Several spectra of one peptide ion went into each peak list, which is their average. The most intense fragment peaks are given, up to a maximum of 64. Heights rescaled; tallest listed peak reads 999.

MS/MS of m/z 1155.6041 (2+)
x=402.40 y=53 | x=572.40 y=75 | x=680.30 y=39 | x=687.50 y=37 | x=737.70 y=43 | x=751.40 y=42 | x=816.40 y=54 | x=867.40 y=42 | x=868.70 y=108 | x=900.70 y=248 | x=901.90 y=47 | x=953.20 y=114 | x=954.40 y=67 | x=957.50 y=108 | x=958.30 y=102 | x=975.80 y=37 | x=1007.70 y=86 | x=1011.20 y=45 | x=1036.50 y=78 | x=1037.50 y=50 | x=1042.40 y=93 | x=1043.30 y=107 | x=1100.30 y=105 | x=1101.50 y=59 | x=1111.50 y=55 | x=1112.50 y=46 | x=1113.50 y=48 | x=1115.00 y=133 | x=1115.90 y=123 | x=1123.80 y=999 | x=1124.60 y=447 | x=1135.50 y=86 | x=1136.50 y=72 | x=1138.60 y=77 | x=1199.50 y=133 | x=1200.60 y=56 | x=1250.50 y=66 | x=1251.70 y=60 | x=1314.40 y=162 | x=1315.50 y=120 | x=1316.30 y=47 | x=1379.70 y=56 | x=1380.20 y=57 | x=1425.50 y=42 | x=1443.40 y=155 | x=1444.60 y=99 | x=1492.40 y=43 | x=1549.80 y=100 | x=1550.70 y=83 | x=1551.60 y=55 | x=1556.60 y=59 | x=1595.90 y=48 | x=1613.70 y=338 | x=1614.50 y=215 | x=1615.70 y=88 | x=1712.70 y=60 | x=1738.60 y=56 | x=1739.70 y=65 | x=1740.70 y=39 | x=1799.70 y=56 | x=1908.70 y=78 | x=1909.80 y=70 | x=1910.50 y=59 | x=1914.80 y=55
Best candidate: ILAVNSVGLEDVM[+15.9949]HEDAVAALK
Confidence: 0.99
Not ruled out: none close
Molecular formula: C100H168N26O34S; Calculated mass: 2309.1937 Da; From protein: Disks large homolog 4 (Dlg4, P31016)
Peaks accounted for:
ion	m/z
y6	572.40
y8	816.40
y9	953.20
y10	1100.30
y11	1199.50
y12	1314.40
y13	1443.40
y14	1556.60
y15	1613.70
y16	1712.70
y17	1799.70
y17^2	900.70
y18^2	957.50
y20^2	1042.40
b9	867.40
b11	1111.50
b16	1738.60
b18	1908.70
y13-H2O	1425.50
b7-NH3	680.30
y10 13C	1101.50
b11 13C	1112.50
y11 13C	1200.60
y12 13C	1315.50
y13 13C	1444.60
y15 13C	1614.50
b16 13C	1739.70
b18 13C	1909.80

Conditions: This one is from Rattus norvegicus. The fragmentation method was CID. Fragments were measured at unit resolution, so match them within 0.5 m/z.